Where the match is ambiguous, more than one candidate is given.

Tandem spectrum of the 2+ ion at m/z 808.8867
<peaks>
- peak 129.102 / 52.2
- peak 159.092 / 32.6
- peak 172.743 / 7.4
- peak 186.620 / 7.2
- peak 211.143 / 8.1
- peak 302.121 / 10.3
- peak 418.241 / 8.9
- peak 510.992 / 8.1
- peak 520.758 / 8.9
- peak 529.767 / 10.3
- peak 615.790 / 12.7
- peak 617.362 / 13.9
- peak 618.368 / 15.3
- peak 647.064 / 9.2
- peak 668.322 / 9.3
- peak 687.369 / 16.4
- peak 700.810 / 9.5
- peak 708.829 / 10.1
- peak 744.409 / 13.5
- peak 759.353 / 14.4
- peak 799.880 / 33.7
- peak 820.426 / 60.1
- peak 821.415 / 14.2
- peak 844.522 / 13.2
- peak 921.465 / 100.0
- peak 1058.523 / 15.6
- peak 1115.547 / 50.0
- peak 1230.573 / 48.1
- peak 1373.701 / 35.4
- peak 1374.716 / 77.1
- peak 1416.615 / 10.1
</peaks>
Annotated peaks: y4 (418.241), y9 (921.465), y10 (1058.523), y10^2 (529.767), y11 (1115.547), y12 (1230.573), y12^2 (615.790), y13^2 (708.829), y14^2 (759.353), y10-H2O^2 (520.758), precursor-H2O^2 (799.880), immonium W (159.092)
Potential peptides: {"VTWDGHTSSVEAATR": 0.99}
Elemental formula: C68H105N21O25 | Theoretical neutral mass: 1615.7590 Da | Error: -0.1 ppm | Matched intensity: 47% | Backbone bonds with an ion: 7 of 14 | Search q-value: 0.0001 | Order taken from the database: T7-E11, A12-R15

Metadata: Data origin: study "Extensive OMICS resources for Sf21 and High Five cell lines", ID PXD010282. The study's record names Spodoptera frugiperda and Trichoplusia ni. Recorded for this sample: strain: High Five; material: cells; extract: tryptic peptides, high pH reversed-phase prefractionated; method: MaxQuant Andromeda peak list, HCD FTMS. Proteins were subjected to digestion with trypsin. Fragment m/z values are singly charged equivalents where a charge could be assigned, and as recorded otherwise.